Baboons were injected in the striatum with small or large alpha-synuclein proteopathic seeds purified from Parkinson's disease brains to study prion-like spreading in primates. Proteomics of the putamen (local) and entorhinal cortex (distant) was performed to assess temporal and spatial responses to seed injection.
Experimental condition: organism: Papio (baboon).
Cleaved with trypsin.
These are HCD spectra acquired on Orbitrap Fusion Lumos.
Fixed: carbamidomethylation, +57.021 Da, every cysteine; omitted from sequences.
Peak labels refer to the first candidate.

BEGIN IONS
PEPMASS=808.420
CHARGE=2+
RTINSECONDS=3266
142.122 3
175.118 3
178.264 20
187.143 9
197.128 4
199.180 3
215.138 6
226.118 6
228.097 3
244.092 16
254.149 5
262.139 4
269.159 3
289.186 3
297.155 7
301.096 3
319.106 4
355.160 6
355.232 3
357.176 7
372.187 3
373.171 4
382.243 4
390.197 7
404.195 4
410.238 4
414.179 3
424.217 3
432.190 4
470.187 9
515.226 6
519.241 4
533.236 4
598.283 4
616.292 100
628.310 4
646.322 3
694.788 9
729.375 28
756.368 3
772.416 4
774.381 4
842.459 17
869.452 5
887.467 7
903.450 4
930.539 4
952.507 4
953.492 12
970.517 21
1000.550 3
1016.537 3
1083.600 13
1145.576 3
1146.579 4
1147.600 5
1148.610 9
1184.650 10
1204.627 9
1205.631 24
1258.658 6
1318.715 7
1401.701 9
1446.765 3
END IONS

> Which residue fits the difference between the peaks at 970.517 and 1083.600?
The gap is 113.083, which matches leucine or isoleucine (L/I), residue mass 113.084.

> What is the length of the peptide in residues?
Residues: 14.

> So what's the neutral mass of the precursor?
Mass (neutral) 1614.825 Da, computed as (m/z − 1.00728) × 2.

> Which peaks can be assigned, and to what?
262.139 y2 +DK, 390.197 y3 +Q, 519.241 y4 +E, 616.292 y5 +P, 729.375 y6 +L, 842.459 y7 +L, 970.517 y8 +Q, 1083.600 y9 +I, 1184.650 y10 +T, 1401.701 y12 +GC, 215.138 b2 +LT, 432.190 b4 +GC, 533.236 b5 +T, 646.322 b6 +I, 774.381 b7 +Q, 887.467 b8 +L, 1000.550 b9 +L, 372.187 y3-H2O, 373.171 y3-NH3, 598.283 y5-H2O, 952.507 y8-H2O, 953.492 y8-NH3, 197.128 b2-H2O, 254.149 b3-H2O, 414.179 b4-H2O, 515.226 b5-H2O, 628.310 b6-H2O, 756.368 b7-H2O, 869.452 b8-H2O, 187.143 a2, 404.195 a4, 244.092 int QD, 301.096 int TGC-H2O, 319.106 int TGC, 355.160 int PEQ, 355.232 int IQL, 470.187 int PEQD

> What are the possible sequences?
LTGCTIQLLPEQDK
Match confidence: 0.99
Other contenders: none close
Probably mixed in: APGAIGPYSQAVLVDR [z=2] - 175.118 y1, 226.118 b3, 297.155 b4, 410.238 b5, 1147.600 y10, 1204.627 y11